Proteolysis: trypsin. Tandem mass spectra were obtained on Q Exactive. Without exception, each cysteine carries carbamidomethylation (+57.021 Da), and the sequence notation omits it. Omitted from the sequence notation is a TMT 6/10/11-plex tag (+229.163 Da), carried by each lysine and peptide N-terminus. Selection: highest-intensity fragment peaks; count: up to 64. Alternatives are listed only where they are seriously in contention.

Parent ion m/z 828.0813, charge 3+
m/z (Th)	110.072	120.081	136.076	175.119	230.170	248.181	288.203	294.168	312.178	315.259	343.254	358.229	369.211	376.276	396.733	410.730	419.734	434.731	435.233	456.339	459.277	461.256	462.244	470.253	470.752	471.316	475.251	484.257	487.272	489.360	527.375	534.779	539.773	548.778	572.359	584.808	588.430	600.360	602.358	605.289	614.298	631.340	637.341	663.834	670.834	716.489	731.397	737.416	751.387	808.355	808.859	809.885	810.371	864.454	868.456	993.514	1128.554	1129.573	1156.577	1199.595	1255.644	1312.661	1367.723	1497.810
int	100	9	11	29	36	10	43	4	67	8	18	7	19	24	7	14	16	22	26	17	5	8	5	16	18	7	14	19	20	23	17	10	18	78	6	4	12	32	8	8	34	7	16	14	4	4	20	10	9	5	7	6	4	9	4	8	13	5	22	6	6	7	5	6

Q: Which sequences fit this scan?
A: EGAIHTEEMVYELNPLDHR (0.99)

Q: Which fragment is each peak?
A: immonium H = 110.07; immonium Y = 136.08; y1 = 175.12; whole tag = 230.17; y2-18 = 294.17; y2 = 312.18; b5^2+ = 369.21; b6-18^2+ = 410.73; b6^2+ = 419.73; a3 = 459.28; b7-18^2+ = 475.25; b7^2+ = 484.26; b3 = 487.27; b8-18^2+ = 539.77; b8^2+ = 548.78; a4 = 572.36; b4 = 600.36; b9-18^2+ = 605.29; b9^2+ = 614.30; y5 = 637.34; b10^2+ = 663.83; b5 = 737.42; y6 = 751.39; b12^2+ = 809.89; y8 = 993.51; y9 = 1156.58; y10 = 1255.64

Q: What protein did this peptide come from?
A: C4a anaphylatoxin (A0ABI7YU38), residues 1040 to 1058.